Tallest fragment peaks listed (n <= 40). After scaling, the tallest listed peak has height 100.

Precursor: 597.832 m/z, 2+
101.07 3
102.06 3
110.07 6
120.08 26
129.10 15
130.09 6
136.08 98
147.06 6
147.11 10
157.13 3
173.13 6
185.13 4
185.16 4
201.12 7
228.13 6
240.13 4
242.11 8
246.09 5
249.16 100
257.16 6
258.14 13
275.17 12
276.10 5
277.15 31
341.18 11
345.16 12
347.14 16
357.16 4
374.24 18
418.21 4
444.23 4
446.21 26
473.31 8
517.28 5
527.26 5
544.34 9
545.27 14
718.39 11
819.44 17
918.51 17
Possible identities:
1) YIVTC[Propionamide]AVVQK (0.90)
PTMs: propionamide on C5
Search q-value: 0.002
Protein match: Dynein light chain Tctex-type 3 (DYNLT3, P51808)
Organism: Homo sapiens
Neutral mass: 1193.649 Da
Order taken from the database: Y1-I2
Matched peaks: 147.11 is y1; 275.17 is y2; 374.24 is y3; 473.31 is y4; 544.34 is y5; 718.39 is y6; 819.44 is y7; 918.51 is y8; 277.15 is b2; 129.10 is y1-H2O; 130.09 is y1-NH3; 257.16 is y2-H2O; 258.14 is y2-NH3; 249.16 is a2; 173.13 is internal-VT-CO; 201.12 is internal-VT; 228.13 is internal-VQ; 246.09 is internal-C[Propionamide]A; 276.10 is internal-TC[Propionamide]; 345.16 is internal-C[Propionamide]AV; 347.14 is internal-TC[Propionamide]A; 444.23 is internal-C[Propionamide]AVV; 446.21 is internal-VTC[Propionamide]A; 101.07 is imm(Q); 136.08 is imm(Y)

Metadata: The sample was sourced from Homo sapiens. The digest was prepared with trypsin. Instrument: LTQ Orbitrap Velos, HCD.